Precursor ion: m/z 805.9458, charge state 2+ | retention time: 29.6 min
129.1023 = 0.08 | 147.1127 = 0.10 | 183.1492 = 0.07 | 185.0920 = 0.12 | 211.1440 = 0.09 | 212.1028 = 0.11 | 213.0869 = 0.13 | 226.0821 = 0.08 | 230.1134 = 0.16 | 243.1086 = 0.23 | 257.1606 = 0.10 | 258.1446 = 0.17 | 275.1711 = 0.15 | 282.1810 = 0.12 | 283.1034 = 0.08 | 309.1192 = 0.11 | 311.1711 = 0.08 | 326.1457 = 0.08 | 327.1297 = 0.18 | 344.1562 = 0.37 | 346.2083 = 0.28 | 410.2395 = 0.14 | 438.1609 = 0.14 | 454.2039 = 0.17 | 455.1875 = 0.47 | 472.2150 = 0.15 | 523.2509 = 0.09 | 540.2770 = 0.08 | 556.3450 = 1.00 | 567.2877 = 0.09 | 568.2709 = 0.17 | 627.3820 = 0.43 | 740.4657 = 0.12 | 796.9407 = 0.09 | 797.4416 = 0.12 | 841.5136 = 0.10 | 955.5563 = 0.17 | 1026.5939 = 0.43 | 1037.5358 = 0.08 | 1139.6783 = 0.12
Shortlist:
#1 QTNQIANTIAPLAQK (firm, 99%)
Precursor error: -1.1 ppm
Explained intensity: 89%
Cleavages seen: 12 of 14
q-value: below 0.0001
Protein: Tail-specific protease (prc, B6ELC6)
Organism: Aliivibrio salmonicida
Neutral mass: 1609.877 Da
Stretches of unproven order: Q1-T2, P11-L12
Matched peaks:
- y1, 147.1127
- y2, 275.1711
- y3, 346.2083
- y5, 556.3450
- y6, 627.3820
- y7, 740.4657
- y8, 841.5136
- y9, 955.5563
- y10, 1026.5939
- y11, 1139.6783
- b2, 230.1134
- b3, 344.1562
- b4, 472.2150
- y1-H2O, 129.1023
- y2-H2O, 257.1606
- y2-NH3, 258.1446
- b2-H2O, 212.1028
- b2-NH3, 213.0869
- b3-H2O, 326.1457
- b3-NH3, 327.1297
- b4-H2O, 454.2039
- b4-NH3, 455.1875
- b5-H2O, 567.2877
- b5-NH3, 568.2709
- b10-H2O, 1037.5358
- p-H2O^2, 796.9407
- internal-PL-CO, 183.1492
- internal-PL, 211.1440
- internal-NQ, 243.1086
- internal-IAP, 282.1810
- internal-PLAQ, 410.2395
- p-H2O^2 13C, 797.4416

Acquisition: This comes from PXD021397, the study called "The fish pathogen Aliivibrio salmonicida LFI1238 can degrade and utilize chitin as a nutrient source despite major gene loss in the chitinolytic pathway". Species sampled: Aliivibrio salmonicida LFI1238. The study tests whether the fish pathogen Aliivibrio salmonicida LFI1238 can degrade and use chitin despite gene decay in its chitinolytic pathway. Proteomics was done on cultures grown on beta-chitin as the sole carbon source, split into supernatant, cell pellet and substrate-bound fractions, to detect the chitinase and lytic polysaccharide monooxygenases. Sample conditions: strain: LFI1238; medium: minimal medium with 1% beta-chitin as sole carbon source; time: mid-exponential phase. The protease used was trypsin. Instrument = Q Exactive; fragmentation = HCD.